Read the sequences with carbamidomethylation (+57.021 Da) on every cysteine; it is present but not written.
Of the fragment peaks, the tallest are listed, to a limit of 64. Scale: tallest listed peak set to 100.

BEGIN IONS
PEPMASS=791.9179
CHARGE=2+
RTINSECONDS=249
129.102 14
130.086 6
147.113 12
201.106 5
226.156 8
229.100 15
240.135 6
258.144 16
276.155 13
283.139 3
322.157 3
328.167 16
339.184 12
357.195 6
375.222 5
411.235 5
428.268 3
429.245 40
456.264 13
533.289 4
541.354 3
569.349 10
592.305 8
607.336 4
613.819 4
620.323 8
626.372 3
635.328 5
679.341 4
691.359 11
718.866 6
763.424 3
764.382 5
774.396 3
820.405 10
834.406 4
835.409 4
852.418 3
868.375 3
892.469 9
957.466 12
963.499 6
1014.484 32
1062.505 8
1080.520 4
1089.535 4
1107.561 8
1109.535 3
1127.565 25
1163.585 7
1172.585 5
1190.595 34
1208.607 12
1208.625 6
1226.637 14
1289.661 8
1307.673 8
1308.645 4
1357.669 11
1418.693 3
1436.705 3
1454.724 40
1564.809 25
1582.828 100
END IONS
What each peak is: 129.10 y_1-H2O, 130.09 y_1-NH3, 147.11 y_1, 201.11 int PM-CO, 226.16 b_2, 229.10 int PM, 258.14 y_2-H2O, 276.16 y_2, 328.17 int PMV, 339.18 b_3-H2O, 357.20 b_3, 375.22 y_3, 428.27 a_4, 456.26 b_4, 533.29 y_5, 541.35 a_5, 569.35 b_5, 613.82 y_12++, 620.32 y_6, 626.37 b_6, 635.33 int PMVLGH, 679.34 y_13++, 691.36 y_7, 718.87 b_14++, 763.42 b_7, 820.41 y_8, 892.47 b_8, 957.47 y_9, 963.50 b_9, 1014.48 y_10, 1089.54 b_11-H2O, 1107.56 b_11, 1127.57 y_11, 1190.60 b_12-H2O, 1208.61 b_12, 1208.63 y_12-H2O, 1226.64 y_12, 1289.66 b_13-H2O, 1307.67 b_13, 1357.67 y_13, 1418.69 b_14-H2O, 1436.71 b_14, 1454.72 y_14, 1582.83 precursor
Putative peptide: KPMVLGHEASGTVEK [high]
Modifications: none
Formula: C68H115N19O22S
Error: +1.7 ppm
Explained intensity: 79%
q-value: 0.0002
Observed mass: 1581.821 Da
Order not shown by the fragments: none

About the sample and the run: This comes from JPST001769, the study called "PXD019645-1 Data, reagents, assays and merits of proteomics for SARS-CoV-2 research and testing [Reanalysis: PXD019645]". Cleaved with trypsin. Data were collected on Orbitrap Fusion Lumos.